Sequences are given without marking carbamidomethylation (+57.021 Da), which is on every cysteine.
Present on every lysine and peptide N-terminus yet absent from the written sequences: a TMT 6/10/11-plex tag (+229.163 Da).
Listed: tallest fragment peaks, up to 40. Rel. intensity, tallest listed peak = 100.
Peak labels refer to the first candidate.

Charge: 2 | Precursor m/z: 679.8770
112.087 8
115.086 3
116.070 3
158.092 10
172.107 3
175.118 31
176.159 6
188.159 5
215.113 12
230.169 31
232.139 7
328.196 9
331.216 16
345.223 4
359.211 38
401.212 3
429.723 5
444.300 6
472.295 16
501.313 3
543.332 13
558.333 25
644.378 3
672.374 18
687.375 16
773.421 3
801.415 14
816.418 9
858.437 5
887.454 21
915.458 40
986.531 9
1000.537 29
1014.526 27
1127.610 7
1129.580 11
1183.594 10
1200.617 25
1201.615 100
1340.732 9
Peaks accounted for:
mz,ion
112.09,immonium R-17
158.09,y_1-17
175.12,y_1
215.11,y_2-17
230.17,cleaved tag
232.14,y_2
328.20,y_3-17
331.22,a_1
345.22,y_3
359.21,b_1
472.30,b_2
501.31,y_5
543.33,b_3
558.33,y_6
644.38,a_4
672.37,b_4
687.38,y_7
773.42,a_5
801.42,b_5
816.42,y_8
858.44,b_6
887.45,y_9
915.46,b_7
986.53,a_8
1000.54,y_10
1014.53,b_8
1127.61,b_9
Top hit: ELAEEGGVIGR
Est. probability: 99%
Modifications: only the fixed ones | Explained intensity: 69% | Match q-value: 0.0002 | Protein match: Alanine--glyoxylate aminotransferase (NEMVEDRAFT_v1g170730, A7SHM7) | Species: Nematostella vectensis

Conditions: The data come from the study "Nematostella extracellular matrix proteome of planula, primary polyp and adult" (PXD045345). Sampled organism(s): Nematostella vectensis. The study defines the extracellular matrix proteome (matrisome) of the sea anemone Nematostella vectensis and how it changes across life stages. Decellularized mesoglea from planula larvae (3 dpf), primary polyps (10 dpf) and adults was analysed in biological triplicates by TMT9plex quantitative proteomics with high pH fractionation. Mesoglea decellularized with N-lauryl-sarcosinate and water washes; proteins solubilized in 1 M DTT at 90 °C, TCA precipitated, SP3 trypsin digestion, TMT10plex labelling pooled as TMT9plex, offline high pH RP fractionation, LC-MS/MS on Q Exactive. Sample details: material: decellularized mesoglea (extracellular matrix). Proteins were digested with trypsin. Run on Q Exactive.